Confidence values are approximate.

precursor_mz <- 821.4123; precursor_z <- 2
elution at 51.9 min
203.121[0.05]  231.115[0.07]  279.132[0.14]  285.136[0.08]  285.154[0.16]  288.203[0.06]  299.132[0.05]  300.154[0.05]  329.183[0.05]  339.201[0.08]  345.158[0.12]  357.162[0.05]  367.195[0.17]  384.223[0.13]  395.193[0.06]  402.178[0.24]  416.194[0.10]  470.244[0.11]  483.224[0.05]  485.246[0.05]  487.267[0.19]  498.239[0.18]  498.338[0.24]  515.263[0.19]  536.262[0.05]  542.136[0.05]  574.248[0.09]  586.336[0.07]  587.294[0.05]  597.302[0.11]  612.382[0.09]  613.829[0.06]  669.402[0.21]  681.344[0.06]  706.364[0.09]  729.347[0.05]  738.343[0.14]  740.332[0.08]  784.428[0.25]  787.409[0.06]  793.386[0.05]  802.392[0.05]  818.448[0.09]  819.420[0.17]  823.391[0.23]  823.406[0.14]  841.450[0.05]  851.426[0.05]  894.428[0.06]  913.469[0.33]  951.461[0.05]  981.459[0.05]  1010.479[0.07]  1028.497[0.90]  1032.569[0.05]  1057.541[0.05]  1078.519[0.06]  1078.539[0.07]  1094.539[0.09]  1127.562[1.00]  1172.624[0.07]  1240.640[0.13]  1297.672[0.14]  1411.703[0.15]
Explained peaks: y10 (1127.562) | y9 (1028.497) | y8 (913.469) | y7 (784.428) | b4 (402.178) | y4 (498.338) | y6 (669.402) | b5 (515.263) | a5 (487.267) | b5-17 (498.239) | int(NGL) (285.154) | y13 (1411.703) | y12 (1297.672) | y11 (1240.640) | int(VNGL) (384.223) | b3 (345.158) | b6-17 (597.302) | y13^2+ (706.364) | y5 (612.382) | b2 (231.115) | y9-18 (1010.479) | y2 (288.203) | a2 (203.121)
Proposed peptide: MVNGLVDEDGNPLLR
Confidence: 0.90
Modified residues: none | Explained intensity: 62% | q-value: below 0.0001 | Neutral mass: 1640.810 Da | Order not shown by the fragments: M1-V2, P12-L13, L14-R15

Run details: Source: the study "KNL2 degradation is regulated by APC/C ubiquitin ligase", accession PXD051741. Organism(s): Arabidopsis thaliana. Experimental condition: extract: IgG bead affinity purification, in-gel tryptic digest. The protease here was trypsin. Instrument: maXis.